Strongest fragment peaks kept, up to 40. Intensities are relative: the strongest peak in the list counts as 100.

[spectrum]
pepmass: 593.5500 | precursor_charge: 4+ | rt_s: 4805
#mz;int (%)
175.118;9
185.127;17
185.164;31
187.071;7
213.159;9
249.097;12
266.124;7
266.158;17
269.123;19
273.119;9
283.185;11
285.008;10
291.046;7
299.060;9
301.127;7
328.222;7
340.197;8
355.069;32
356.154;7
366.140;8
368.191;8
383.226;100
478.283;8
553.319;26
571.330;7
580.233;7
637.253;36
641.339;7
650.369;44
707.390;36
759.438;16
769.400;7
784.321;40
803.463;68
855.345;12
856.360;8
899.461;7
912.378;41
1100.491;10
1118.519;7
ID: IPRVRGGGTHRSGQGAFGNMC(+57.02)R (high)
Modified residues: carbamidomethylation on C21
Elemental formula: C96H159N39O28S2
Calculated monoisotopic mass: 2370.1658 Da
Error: +2.1 ppm
Residues the ladder does not order: I1-Q14, G15-A16, N19-C21
Fragment matches: 175.118 [y1]; 580.233 [y4]; 637.253 [y5]; 784.321 [y6]; 912.378 [y8]

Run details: Material from Homo sapiens was analysed. Sample details: method: SILAC spike-in standard, Q Exactive LC-MS/MS. Proteolytic enzyme: trypsin. MS2 fragmentation method: HCD.